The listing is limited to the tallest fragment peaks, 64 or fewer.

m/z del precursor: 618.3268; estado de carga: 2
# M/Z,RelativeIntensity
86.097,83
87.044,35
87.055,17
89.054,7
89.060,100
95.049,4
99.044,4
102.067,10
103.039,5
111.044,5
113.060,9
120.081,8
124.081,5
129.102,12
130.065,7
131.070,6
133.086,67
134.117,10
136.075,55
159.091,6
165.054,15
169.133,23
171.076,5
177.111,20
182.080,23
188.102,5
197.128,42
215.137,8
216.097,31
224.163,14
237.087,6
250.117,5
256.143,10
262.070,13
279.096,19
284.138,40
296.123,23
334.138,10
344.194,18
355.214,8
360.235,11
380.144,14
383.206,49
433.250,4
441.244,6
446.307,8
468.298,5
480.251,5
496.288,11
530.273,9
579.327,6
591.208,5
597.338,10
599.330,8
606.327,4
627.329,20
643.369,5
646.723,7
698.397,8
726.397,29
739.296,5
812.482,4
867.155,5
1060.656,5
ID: PVFPWVITNY
Assignment confidence: likely, 75%
Runners-up: PVFPWVLTNY [long shot, 20%]
What each peak is, assuming the first:
m/z 182.080: y1
m/z 296.123: y2
m/z 197.128: b2
m/z 344.194: b3
m/z 441.244: b4
m/z 627.329: b5
m/z 726.397: b6
m/z 279.096: y2-NH3
m/z 380.144: y3-NH3
m/z 169.133: a2
m/z 599.330: a5
m/z 698.397: a6
m/z 383.206: PWV internal
m/z 496.288: PWVI internal
m/z 530.273: VFPW internal
m/z 597.338: PWVIT internal
m/z 86.097: L/I immonium
m/z 87.055: N immonium
m/z 120.081: F immonium
m/z 136.075: Y immonium
m/z 159.091: W immonium

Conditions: Sample source (organism): Homo sapiens. Immunopeptidomes of renal cell carcinoma tumours from 13 patients were profiled to find tumour-specific HLA class I ligands and neoantigens. Patient exome sequencing gave personalised protein databases. Peptides were identified by database search and de novo sequencing, and each tumour's peptides were fractionated and run as a fraction series. Experimental condition: material: kidney tumour tissue; clinical group: renal cell carcinoma; extract: HLA class I immunopeptides (W6/32 immunoprecipitation); fraction: 11. Enzyme: none (no digestion step). Mass spectrometer used: Q Exactive HF.